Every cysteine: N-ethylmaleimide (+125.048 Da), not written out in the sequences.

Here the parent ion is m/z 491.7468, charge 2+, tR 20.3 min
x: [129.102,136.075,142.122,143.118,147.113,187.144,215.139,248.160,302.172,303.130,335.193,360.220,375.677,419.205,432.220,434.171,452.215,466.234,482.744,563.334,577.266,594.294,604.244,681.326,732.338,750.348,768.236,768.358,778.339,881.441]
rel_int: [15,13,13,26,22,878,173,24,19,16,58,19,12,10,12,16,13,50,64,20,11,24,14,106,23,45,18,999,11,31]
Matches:
1. TLSSQMSTK (99%)
Modifications: none; Molecular formula: C39H71N11O16S; Mass error: -1.1 ppm; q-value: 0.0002; Order not shown by the fragments: none
Fragment assignments: y1 = 147.113 | y2 = 248.160 | y3 = 335.193 | y4 = 466.234 | y5 = 594.294 | y6 = 681.326 | y7 = 768.358 | y8 = 881.441 | b2 = 215.139 | b3 = 302.172 | y1-H2O = 129.102 | y5-NH3 = 577.266 | y7-H2O = 750.348 | y7-H2O++ = 375.677 | y8-H2O++ = 432.220 | a2 = 187.144 | prec-H2O++ = 482.744 | int. SSQ = 303.130 | int. SSQM = 434.171

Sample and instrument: Species listed for the study: Yarrowia lipolytica and Rhodotorula toruloides. Experimental condition: strain: IFO0880; material: cells; method: label-free data-dependent acquisition, Orbitrap Fusion Lumos. Protease: trypsin. Tandem mass spectra were obtained by HCD.